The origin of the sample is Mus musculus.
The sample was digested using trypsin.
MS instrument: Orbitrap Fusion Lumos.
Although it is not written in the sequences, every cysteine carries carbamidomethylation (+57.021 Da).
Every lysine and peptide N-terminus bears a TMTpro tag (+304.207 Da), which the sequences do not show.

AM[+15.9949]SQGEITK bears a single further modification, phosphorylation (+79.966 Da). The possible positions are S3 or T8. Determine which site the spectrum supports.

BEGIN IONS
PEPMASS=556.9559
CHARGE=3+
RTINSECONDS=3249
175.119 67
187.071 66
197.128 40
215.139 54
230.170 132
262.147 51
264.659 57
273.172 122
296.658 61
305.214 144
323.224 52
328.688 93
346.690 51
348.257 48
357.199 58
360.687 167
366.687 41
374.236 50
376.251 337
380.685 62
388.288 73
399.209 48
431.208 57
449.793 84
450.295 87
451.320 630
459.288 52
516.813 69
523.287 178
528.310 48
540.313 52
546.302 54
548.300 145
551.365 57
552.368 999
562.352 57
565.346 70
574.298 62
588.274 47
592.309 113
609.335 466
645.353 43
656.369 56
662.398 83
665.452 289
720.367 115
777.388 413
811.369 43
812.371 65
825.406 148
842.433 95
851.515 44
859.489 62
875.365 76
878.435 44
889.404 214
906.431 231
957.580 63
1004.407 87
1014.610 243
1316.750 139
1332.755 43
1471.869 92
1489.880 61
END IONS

The modified residue is S3: AM[+15.9949]S[+79.9663]QGEITK. Judged by y(2) at 552.368, y(3) at 665.452 and b(6) at 1004.407, the fit is to S3 and not to T8.

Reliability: confident, 99%
Assigned peaks:
552.368 → y(2)
451.320 → y(1)
777.388 → b(5)-H3PO4
376.251 → b(1)
665.452 → y(3)
906.431 → b(6)-H3PO4
523.287 → b(2)
305.214 → tag ion
720.367 → b(4)-H3PO4
592.309 → b(3)-H3PO4
1004.407 → b(6)
875.365 → b(5)
187.071 → GE internal
215.139 → IT internal
459.288 → b(2)-CH4SO
348.257 → a(1)
851.515 → y(5)
811.369 → b(5)-CH4SO
197.128 → IT-H2O internal